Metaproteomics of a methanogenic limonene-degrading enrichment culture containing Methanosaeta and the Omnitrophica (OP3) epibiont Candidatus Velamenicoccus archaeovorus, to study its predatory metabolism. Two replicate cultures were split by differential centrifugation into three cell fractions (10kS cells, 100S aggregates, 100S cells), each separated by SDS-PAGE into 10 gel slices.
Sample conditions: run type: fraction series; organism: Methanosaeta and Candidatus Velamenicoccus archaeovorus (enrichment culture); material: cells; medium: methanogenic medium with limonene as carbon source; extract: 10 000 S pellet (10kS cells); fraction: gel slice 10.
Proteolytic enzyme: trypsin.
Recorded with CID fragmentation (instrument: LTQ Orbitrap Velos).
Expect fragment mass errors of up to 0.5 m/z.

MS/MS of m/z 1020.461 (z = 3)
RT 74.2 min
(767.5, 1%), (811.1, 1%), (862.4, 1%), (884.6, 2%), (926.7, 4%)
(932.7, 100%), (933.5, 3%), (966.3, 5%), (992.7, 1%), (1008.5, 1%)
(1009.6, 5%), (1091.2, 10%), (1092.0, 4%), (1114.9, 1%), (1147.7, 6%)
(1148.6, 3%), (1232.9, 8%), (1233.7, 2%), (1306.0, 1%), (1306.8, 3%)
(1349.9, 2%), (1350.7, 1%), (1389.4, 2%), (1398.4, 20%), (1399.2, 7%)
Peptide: YTPSFGLIYSYFSGDADRNSGSNPNSDK
Match confidence: 90%
Formula: C134H191N35O48
Matched intensity: 76%
Neutral mass: 3058.361 Da
Peaks accounted for: {"y26^3": 932.7, "y19^2": 1009.6, "y20^2": 1091.2, "y21^2": 1147.7, "y23^2": 1232.9, "y26^2": 1398.4}